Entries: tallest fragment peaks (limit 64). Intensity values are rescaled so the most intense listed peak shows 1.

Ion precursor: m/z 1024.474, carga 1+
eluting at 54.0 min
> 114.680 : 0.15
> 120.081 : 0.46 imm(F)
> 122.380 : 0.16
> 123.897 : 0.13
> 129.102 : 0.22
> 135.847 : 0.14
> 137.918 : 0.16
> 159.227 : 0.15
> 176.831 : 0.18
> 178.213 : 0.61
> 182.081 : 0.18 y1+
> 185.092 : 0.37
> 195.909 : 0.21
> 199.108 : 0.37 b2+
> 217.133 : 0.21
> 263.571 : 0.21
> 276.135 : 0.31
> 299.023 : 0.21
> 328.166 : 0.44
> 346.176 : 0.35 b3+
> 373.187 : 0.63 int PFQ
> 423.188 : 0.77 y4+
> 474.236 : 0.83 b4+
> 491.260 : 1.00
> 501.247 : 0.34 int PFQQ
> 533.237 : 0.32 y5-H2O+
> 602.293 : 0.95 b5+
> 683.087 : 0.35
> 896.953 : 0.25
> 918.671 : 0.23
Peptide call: TPFQQPSGY (secure, 99%)
Theoretical neutral mass: 1023.4662 Da
Backbone bonds with an ion: 5 of 8
Taxon: Homo sapiens
Observed mass: 1023.467 Da

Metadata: Sample from Homo sapiens. Sample details: extract: HLA-I bound peptides (immunoprecipitation). Digestion: none; peptides measured without protease treatment. Tandem mass spectra were obtained on Orbitrap Fusion Lumos by means of HCD fragmentation.